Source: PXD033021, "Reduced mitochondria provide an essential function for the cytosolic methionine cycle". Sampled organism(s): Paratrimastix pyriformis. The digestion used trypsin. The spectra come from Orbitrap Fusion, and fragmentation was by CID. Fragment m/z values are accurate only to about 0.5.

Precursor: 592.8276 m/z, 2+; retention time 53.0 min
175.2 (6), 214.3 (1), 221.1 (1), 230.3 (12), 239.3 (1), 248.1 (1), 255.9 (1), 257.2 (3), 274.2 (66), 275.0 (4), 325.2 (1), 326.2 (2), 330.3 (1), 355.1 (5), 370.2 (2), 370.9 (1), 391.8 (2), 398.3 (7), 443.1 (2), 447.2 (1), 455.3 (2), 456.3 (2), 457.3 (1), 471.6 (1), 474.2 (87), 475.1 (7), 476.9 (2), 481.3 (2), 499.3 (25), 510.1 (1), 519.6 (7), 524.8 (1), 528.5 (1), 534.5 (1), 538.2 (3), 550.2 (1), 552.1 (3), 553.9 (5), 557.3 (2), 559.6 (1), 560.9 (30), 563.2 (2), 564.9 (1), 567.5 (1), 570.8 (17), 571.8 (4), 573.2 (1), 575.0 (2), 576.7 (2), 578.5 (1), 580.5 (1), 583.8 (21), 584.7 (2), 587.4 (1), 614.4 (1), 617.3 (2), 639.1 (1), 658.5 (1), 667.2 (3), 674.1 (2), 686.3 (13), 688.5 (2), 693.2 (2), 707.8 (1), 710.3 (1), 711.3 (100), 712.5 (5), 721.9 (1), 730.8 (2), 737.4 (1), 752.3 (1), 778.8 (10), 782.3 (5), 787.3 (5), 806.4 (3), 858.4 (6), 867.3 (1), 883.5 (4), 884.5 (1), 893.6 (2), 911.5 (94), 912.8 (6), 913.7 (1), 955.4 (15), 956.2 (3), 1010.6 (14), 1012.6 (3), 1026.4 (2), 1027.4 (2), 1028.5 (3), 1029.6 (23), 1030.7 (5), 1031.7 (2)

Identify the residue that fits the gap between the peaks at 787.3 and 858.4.
They sit 71.1 apart, and that matches alanine (A) (residue mass 71.0).

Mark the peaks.
175.2 [y1] | 257.2 [y2-NH3] | 274.2 [y2] | 370.2 [a2] | 398.3 [b2] | 456.3 [y4-H2O] | 474.2 [y4] | 475.1 [y4 isotope] | 481.3 [b3-H2O] | 499.3 [b3] | 583.8 [p-H2O++] | 686.3 [y6] | 693.2 [b5-H2O] | 711.3 [b5] | 712.5 [b5 isotope] | 782.3 [b6] | 787.3 [y7] | 858.4 [y8] | 883.5 [a7] | 911.5 [b7] | 1010.6 [b8]

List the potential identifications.
[TMT6plex]-PATPDAEVR
Conf.: 99%
Close rivals: none close

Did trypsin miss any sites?
Zero missed sites.

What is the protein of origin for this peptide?
E3 ubiquitin-protein ligase HERC2 (PAPYR_6903, A0ABQ8UH86), residues 221 to 229.

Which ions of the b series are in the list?
b2, b3, b5, b6, b7 and b8.

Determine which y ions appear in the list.
y1, y2, y4, y6, y7 and y8.